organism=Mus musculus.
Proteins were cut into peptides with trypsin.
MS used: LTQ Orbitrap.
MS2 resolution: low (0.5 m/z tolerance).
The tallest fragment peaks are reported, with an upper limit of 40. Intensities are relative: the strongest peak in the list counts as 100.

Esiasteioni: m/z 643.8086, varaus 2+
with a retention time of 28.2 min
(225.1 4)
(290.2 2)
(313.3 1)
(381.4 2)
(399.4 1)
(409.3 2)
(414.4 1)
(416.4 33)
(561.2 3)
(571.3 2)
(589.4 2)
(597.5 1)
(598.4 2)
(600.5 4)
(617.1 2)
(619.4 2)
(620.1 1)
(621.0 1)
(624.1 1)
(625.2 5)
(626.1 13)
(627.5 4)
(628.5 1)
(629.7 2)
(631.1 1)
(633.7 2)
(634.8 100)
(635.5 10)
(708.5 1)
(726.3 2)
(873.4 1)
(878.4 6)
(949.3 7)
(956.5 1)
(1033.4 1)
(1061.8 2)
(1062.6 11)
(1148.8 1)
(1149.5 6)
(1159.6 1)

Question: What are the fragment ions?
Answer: [(561.2, "y4"), (878.4, "y7"), (949.3, "y8"), (1062.6, "y9"), (1149.5, "y10"), (225.1, "b2"), (726.3, "b7"), (634.8, "precursor-H2O²⁺")]

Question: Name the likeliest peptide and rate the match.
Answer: HSLASTEFTC(cam)K(+6) [confident]

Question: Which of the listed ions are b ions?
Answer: b2 and b7.